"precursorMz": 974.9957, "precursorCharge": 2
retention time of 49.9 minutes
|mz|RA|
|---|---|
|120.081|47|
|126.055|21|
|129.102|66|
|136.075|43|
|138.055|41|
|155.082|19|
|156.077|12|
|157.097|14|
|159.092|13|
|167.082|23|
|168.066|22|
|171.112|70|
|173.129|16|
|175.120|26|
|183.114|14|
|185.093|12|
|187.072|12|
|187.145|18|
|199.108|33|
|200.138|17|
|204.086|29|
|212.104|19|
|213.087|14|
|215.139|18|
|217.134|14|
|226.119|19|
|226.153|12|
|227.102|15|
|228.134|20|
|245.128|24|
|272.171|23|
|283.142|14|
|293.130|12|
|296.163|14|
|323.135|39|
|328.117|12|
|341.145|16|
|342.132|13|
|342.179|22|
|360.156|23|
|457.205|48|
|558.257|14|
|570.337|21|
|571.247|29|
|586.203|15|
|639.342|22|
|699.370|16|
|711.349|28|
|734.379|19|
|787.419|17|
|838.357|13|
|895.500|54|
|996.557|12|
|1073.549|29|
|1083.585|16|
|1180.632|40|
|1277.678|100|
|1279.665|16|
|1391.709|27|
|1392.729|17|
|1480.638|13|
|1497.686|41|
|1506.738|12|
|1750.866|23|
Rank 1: TPPFDNPPSTPVELGQPR, firm
PTMs: none; Monoisotopic mass: 1947.9690 Da; Precursor mass error: +4.0 ppm; Explained intensity: 44%; Backbone bonds with an ion: 13 of 17; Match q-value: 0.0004; Neutral mass: 1947.977 Da; Order not shown by the fragments: T1-P2, P11-V12, L14-Q16
Ion assignments:
y12 1277.678
a2 171.112
y8 895.500
internal PPFD 457.205
imm F 120.081
y11 1180.632
b2 199.108
y13 1391.709
y1 175.120
y2 272.171
internal PFD 360.156
y16 1750.866
y12^2 639.342
internal PPF 342.179
y5 570.337
y10 1083.585
y6 699.370
b3 296.163
b5 558.257
internal GQP 283.142
y9 996.557
y14 1506.738

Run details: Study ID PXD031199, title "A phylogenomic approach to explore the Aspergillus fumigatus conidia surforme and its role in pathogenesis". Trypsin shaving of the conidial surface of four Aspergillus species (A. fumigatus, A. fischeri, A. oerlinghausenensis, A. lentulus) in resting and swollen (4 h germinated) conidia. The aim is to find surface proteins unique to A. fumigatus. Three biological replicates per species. Experimental condition: material: conidial surface peptides (trypsin shaving); medium: potato dextrose agar. The digesting enzyme was trypsin. Run on Q Exactive HF.